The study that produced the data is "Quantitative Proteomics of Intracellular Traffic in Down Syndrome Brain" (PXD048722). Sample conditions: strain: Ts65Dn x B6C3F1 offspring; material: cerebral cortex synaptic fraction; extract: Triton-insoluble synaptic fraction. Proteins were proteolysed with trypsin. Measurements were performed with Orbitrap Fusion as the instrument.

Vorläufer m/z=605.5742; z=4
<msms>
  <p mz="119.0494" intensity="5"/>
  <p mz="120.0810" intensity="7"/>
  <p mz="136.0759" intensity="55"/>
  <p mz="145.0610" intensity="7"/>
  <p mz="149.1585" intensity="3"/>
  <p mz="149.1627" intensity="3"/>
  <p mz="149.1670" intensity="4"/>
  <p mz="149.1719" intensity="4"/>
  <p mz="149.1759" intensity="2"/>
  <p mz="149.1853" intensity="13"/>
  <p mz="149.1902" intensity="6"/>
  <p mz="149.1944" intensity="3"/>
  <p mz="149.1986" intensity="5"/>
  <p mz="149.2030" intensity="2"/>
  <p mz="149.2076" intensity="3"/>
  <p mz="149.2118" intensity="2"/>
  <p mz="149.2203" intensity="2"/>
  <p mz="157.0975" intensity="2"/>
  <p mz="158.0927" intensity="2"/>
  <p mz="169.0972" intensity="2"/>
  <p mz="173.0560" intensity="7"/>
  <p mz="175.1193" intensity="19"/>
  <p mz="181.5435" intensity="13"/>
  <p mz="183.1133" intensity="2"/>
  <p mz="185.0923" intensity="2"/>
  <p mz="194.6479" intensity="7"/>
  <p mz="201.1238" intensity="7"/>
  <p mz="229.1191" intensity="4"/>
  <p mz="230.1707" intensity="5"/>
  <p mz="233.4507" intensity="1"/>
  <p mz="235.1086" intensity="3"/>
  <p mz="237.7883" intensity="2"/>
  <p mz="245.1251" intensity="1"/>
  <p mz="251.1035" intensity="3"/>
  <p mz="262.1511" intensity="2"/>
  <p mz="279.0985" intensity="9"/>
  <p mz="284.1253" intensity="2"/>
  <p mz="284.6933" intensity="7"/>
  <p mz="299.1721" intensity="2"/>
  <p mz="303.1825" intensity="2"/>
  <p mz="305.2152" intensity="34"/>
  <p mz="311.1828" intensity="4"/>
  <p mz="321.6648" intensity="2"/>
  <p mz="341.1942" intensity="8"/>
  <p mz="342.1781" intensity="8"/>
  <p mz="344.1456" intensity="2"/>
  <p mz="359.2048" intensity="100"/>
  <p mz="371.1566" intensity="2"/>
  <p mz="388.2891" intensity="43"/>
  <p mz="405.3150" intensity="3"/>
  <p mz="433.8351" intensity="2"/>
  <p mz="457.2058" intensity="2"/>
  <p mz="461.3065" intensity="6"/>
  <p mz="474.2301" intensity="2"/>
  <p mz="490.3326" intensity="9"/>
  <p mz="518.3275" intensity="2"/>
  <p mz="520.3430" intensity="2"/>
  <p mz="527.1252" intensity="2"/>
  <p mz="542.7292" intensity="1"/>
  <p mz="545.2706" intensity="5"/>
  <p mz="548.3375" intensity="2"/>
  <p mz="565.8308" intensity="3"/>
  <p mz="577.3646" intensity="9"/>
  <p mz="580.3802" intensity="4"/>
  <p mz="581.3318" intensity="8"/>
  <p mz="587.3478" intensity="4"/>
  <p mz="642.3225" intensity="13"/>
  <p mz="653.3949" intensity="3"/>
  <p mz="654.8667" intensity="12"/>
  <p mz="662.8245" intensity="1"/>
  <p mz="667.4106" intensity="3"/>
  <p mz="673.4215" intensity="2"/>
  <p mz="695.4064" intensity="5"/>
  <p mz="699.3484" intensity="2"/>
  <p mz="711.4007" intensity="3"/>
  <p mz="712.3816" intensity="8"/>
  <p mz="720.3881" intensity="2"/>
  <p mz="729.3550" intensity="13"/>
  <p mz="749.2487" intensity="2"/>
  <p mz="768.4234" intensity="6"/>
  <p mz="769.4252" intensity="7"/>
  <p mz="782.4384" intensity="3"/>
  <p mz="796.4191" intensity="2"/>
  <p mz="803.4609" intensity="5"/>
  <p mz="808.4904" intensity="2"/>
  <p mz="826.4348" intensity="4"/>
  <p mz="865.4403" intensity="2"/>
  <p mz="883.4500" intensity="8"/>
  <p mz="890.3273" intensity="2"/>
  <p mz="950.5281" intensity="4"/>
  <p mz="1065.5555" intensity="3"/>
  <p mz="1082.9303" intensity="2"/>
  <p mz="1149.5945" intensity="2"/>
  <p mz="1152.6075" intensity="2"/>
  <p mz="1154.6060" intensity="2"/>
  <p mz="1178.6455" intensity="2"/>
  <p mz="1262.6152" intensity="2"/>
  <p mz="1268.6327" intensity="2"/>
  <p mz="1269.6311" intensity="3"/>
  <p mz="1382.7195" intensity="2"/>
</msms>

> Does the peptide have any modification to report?
Yes. Mods: a TMTpro tag on K3 and a TMTpro tag on K9.

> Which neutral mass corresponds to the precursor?
2418.268 Da, calculated as (m/z − 1.00728) × 4.

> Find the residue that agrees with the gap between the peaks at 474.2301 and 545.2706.
The distance between the peaks is 71.0405, which fits the residue mass of alanine (A), 71.0371.

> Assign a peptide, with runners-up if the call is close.
1) DGK[TMTpro]YDLDFK[TMTpro]SPADPSR, 99%

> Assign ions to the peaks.
120.0810 -> immonium F | 136.0759 -> immonium Y | 145.0610 -> a2 | 157.0975 -> SP-CO internal | 158.0927 -> y1-NH3 | 169.0972 -> PA internal | 173.0560 -> b2 | 175.1193 -> y1 | 185.0923 -> SP internal | 201.1238 -> DL-CO internal | 229.1191 -> DL internal | 245.1251 -> y2-NH3 | 251.1035 -> YD-CO internal | 262.1511 -> y2 | 279.0985 -> YD internal | 284.1253 -> PAD internal | 303.1825 -> b3++ | 305.2152 -> cleaved tag | 321.6648 -> y6++ | 341.1942 -> y3-H2O | 342.1781 -> y3-NH3 | 344.1456 -> DLD internal | 359.2048 -> y3 | 371.1566 -> SPAD internal | 457.2058 -> y4-NH3 | 474.2301 -> y4 | 490.3326 -> GK[TMTpro] internal | 520.3430 -> K[TMTpro]S internal | 545.2706 -> y5 | 577.3646 -> a3 | 580.3802 -> FK[TMTpro] internal | 581.3318 -> y8++ | 587.3478 -> b3-H2O | 642.3225 -> y6 | 653.3949 -> GK[TMTpro]Y internal | 654.8667 -> y9++ | 667.4106 -> FK[TMTpro]S internal | 695.4064 -> DFK[TMTpro] internal | 711.4007 -> K[TMTpro]YD internal | 712.3816 -> y10++ | 729.3550 -> y7 | 768.4234 -> b4 | 782.4384 -> DFK[TMTpro]S internal | 808.4904 -> LDFK[TMTpro] internal | 826.4348 -> y12++ | 865.4403 -> b5-H2O | 883.4500 -> b5

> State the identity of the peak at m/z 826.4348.
m/z 826.4348 corresponds to y12++, i.e. the last 12 residues (DLDFKSPADPSR), charge 2+.

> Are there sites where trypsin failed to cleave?
2 found, after K3 and K9.

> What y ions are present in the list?
y1, y2, y3, y4, y5, y6, y7, y8, y9, y10 and y12.

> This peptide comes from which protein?
Gamma-enolase (Eno2, P17183), residues 254 to 269.